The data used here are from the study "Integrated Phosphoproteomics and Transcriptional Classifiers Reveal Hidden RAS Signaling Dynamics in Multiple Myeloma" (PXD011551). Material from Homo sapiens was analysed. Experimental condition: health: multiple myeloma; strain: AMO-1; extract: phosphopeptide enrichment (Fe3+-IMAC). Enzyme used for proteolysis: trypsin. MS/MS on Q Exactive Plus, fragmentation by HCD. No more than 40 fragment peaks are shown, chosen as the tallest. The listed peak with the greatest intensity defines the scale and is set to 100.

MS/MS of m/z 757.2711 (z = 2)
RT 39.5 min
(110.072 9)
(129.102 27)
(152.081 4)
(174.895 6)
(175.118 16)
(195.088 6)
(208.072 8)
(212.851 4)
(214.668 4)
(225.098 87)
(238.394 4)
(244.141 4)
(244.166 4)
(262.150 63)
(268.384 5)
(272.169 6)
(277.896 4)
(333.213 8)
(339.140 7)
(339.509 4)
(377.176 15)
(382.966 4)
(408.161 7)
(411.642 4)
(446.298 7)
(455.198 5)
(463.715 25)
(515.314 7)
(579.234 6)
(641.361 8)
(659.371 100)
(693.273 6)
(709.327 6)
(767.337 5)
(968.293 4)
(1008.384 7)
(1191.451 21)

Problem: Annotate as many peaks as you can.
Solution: imm H (110.072); y1 (175.118); b2 (225.098); y2-H2O (244.141); y2 (262.150); b3 (339.140); y3 (377.176); b4-H3PO4 (408.161); y5 (579.234); y6 (693.273); y10-H3PO4 (1191.451)

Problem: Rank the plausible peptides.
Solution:
1) SHNS(ph)WENSDDSR: 0.99